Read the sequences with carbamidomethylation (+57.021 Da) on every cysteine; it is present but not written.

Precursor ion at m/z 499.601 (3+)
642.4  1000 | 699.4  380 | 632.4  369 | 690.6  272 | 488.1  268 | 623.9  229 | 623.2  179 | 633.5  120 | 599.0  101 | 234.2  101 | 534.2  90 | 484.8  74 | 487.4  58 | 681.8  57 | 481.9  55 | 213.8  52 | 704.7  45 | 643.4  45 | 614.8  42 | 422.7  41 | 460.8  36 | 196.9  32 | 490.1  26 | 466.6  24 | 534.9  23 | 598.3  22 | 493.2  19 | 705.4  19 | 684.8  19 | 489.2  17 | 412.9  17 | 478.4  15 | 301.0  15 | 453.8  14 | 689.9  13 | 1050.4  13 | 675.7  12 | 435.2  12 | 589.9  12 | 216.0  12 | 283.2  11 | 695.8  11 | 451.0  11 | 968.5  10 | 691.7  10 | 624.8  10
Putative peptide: VNSEVVHINRDSK (0.99)
Mods: none | Formula: C62H105N21O22 | Intensity explained: 67% | Bonds covered: 6 of 12 | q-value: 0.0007 | Source protein: NADPH-dependent 2,4-dienoyl-CoA reductase/sulfur reductase-like enzyme (C8U37_10848, A0A2T5IKY5) | Position in protein: 78-90 | Species: Trichococcus patagoniensis | Residues whose order the peaks leave open: V6-D11, S12-K13
Labelled peaks: {"y2": 234.2, "y8(2+)": 484.8, "y9(2+)": 534.2, "y10(2+)": 599.0, "y11(2+)": 642.4, "y12(2+)": 699.4, "y12(3+)": 466.6, "b11(2+)": 632.4, "y4-18": 487.4, "y12-18(2+)": 690.6, "b2-17": 196.9, "b11-18(2+)": 623.2}

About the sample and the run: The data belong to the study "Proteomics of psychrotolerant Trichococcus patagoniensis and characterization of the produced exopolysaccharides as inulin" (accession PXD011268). The sample comes from Trichococcus patagoniensis. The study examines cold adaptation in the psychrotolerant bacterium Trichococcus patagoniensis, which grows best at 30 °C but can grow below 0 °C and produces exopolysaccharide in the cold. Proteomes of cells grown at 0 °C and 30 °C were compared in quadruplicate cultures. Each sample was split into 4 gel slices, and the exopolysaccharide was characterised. Proteins were subjected to digestion with trypsin. Spectra were acquired by CID fragmentation; the instrument was LTQ Orbitrap. Fragment tolerance: 0.5 m/z.